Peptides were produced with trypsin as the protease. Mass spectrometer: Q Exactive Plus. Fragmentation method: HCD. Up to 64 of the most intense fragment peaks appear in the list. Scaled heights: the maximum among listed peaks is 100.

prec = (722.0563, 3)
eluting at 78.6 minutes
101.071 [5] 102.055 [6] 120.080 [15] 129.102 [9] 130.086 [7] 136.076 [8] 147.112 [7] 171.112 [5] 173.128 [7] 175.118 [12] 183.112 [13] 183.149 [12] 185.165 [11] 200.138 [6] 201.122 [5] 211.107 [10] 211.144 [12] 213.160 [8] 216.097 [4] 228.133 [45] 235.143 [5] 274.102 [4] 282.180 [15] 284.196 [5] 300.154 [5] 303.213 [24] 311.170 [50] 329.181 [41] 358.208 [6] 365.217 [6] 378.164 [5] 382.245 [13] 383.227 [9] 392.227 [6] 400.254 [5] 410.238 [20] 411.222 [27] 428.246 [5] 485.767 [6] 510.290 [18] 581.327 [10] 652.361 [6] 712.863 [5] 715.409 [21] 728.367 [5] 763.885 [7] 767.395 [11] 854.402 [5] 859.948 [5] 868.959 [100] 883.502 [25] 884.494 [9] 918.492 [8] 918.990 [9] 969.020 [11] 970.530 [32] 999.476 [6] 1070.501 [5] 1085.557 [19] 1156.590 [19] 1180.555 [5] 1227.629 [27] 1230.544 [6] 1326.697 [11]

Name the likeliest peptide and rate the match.
LNTVPLAEVAADSPAPISDKR
Match confidence: 99%
Close rivals: none

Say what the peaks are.
y17++ 868.96, b3-H2O 311.17, b2 228.13, b3 329.18, y9 970.53, b4-NH3 411.22, y12 1227.63, y8 883.50, y2 303.21, y6 715.41, b4-H2O 410.24, y10 1085.56, y11 1156.59, internal-PLAEV 510.29, internal-PLA 282.18, internal-TV-H2O 183.11, y1 175.12, internal-PL 211.14, internal-PL-CO 183.15, y13 1326.70, y19++ 969.02, internal-PLAEVA 581.33, b2-NH3 211.11, y18++ isotope 918.99, y18++ 918.49, y15++ 763.89, internal-TV-CO 173.13, y6++ 358.21, y9++ 485.77, a2 200.14, Imm-E 102.06, internal-VA 171.11, y17-H2O++ 859.95, y14++ 728.37, internal-TV 201.12, a4 400.25, internal-AEV 300.15, b4 428.25, internal-NT 216.10, internal-ADS 274.10

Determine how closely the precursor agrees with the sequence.
Computed m/z 722.0585, giving -3.0 ppm error.

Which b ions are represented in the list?
b2, b3 and b4.

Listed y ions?
y1, y2, y6, y8, y9, y10, y11, y12, y13, y14, y15, y17, y18 and y19.